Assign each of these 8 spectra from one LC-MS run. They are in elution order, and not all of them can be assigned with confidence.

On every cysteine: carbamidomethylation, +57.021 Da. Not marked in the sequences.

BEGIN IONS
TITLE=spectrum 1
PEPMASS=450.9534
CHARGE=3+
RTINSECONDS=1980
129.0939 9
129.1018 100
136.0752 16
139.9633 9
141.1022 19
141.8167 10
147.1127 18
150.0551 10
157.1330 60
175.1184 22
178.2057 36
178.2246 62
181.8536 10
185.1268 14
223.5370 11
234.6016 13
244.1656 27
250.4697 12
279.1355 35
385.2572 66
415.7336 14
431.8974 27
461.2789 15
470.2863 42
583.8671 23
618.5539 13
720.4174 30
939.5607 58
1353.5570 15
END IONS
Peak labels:
129.1018 y1-H2O
147.1127 y1
157.1330 a2
185.1268 b2
244.1656 y2
461.2789 y7-H2O++
470.2863 y7++
583.8671 y9++
939.5607 y7
Interpretation: ALVKPK(gg)EVKPK (prob. 0.60); or ALVKPKEVK(gg)PK (prob. 0.30)
These differ only in where the modification sits.

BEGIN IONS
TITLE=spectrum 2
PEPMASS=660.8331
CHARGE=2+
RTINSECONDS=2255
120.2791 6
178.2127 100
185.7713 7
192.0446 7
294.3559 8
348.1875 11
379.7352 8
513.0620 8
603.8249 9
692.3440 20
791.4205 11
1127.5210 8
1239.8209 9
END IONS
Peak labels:
348.1875 y4
692.3440 y7
791.4205 y8
Interpretation: TGEK(gg)VCALGGSK (prob. 0.90)
Modifications: a diglycine remnant of ubiquitin on K4; Monoisotopic mass: 1319.6503 Da; Error: +1.0 ppm; Intensity explained: 20%; Residues whose order the peaks leave open: T1-K4, C6-L8, G9-K12

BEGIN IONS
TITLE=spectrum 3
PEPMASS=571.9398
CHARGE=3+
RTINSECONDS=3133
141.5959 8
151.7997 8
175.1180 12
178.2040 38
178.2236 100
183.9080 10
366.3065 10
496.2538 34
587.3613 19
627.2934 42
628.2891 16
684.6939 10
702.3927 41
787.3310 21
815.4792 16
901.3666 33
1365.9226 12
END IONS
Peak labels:
175.1180 y1
496.2538 y4
627.2934 y5
787.3310 y6
901.3666 y8
Interpretation: IK(gg)ELSQGGCMSSFR (prob. 0.90)
Modifications: a diglycine remnant of ubiquitin on K2; Monoisotopic mass: 1712.7974 Da; Error: +0.1 ppm; Intensity explained: 33%; Residues whose order the peaks leave open: I1-Q6, S11-F13

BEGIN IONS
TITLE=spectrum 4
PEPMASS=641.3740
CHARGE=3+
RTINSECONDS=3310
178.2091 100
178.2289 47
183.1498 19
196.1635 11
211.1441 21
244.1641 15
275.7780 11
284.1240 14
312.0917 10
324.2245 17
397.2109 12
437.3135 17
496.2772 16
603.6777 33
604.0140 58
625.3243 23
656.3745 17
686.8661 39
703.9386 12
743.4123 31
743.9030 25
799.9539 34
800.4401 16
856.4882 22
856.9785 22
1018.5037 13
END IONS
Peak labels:
183.1498 a2
211.1441 b2
324.2245 b3
437.3135 b4
603.6777 y17+++
604.0140 y17+++ iso1
656.3745 y6
686.8661 y13++
743.4123 y14++
799.9539 y15++
856.4882 y16++
Interpretation: IPLLIGGATTSK(gg)THTAVK (prob. 0.90)
Modifications: a diglycine remnant of ubiquitin on K12; Monoisotopic mass: 1921.0997 Da; Error: +0.3 ppm; Intensity explained: 47%; Residues whose order the peaks leave open: G6-K12, T13-K18

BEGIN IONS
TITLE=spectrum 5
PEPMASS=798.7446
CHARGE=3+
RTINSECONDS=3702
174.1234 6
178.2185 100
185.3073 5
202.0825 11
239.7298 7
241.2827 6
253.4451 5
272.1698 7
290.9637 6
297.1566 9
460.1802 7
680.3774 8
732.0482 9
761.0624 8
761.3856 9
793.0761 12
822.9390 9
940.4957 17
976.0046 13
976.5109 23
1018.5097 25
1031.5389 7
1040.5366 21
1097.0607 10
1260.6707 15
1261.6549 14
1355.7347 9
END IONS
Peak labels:
202.0825 b2
297.1566 b3-H2O
680.3774 y11++
761.3856 y6
793.0761 precursor-NH3+++
940.4957 y15++
976.0046 y16++
976.5109 y16++ iso1
1018.5097 y9
1031.5389 y17-H2O++
1040.5366 y17++
1097.0607 y18++
1260.6707 y10
Interpretation: NSLEAHVFHVK(gg)GSLQEESLR (prob. 0.90)
Modifications: a diglycine remnant of ubiquitin on K11; Monoisotopic mass: 2393.2088 Da; Error: +1.3 ppm; Intensity explained: 48%; Residues whose order the peaks leave open: N1-S2, H6-H9, G12-L14, Q15-R20

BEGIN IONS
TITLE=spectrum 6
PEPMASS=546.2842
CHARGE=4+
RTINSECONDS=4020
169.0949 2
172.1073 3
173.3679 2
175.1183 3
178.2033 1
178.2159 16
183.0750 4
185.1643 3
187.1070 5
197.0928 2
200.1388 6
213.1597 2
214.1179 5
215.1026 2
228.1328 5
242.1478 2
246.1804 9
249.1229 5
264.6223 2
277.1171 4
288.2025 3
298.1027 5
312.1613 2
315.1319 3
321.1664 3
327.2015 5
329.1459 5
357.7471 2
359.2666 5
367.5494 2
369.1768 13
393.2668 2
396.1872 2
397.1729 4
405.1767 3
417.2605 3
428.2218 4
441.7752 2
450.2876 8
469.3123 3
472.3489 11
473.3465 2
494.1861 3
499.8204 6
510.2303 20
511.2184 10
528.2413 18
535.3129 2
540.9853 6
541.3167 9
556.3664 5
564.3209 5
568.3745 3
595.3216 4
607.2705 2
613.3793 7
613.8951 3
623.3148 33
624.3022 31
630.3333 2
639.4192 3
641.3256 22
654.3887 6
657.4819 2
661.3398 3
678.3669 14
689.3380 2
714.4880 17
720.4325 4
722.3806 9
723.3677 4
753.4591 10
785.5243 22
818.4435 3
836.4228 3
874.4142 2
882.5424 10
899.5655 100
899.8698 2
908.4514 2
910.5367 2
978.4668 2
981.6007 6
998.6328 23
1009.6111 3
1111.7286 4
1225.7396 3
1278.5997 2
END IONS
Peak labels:
175.1183 y1
249.1229 a2
277.1171 b2
405.1767 b3
417.2605 y2
564.3209 y3
661.3398 y4-NH3
678.3669 y4
1278.5997 b11
Interpretation: FEQLSESAKEELINFK(gg)R (prob. 0.90)
Modifications: a diglycine remnant of ubiquitin on K16; Monoisotopic mass: 2181.1066 Da; Error: +0.5 ppm; Intensity explained: 7%; Residues whose order the peaks leave open: F1-E2, L4-E11

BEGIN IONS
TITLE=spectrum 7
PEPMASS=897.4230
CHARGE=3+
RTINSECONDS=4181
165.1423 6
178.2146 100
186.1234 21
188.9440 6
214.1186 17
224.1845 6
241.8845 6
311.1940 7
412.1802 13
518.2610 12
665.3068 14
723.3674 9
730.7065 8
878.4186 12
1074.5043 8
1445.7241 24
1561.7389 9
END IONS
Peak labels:
186.1234 a2
214.1186 b2
412.1802 b4-H2O
665.3068 y7
723.3674 y13++
878.4186 y9
1074.5043 y19++
1445.7241 y13
Interpretation: NVESIAEQMENPDLK(gg)NVGSSTGEK (prob. 0.60)

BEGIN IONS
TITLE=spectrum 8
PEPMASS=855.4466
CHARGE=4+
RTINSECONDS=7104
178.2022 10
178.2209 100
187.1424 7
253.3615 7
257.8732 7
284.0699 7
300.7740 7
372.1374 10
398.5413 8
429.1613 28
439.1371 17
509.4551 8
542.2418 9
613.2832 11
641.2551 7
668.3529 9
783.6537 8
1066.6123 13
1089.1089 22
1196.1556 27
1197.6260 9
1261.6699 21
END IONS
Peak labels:
372.1374 b3
429.1613 b4
542.2418 b5
613.2832 b6
668.3529 y6
1066.6123 y10
1089.1089 y19++
1196.1556 y21++
1261.6699 y22++
Interpretation: (ac)-AEEGIAAGGVMDVNTALQEVLK(gg)TALIHDGLAR (prob. 0.90)
Modifications: acetylation on the N-terminus and a diglycine remnant of ubiquitin on K22; Monoisotopic mass: 3417.7562 Da; Error: +0.3 ppm; Intensity explained: 43%; Residues whose order the peaks leave open: A1-E3, A7-V10, D12-V13, N14-K22, T23-I26, H27-R32

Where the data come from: Species: Homo sapiens. The sample: strain: HEK293T; material: cells; genotype: mysterin wild type overexpression; extract: K-ε-GG ubiquitin remnant peptide enrichment. Protein cleavage by trypsin. MS2 spectra: HCD, acquired on Orbitrap Fusion Lumos.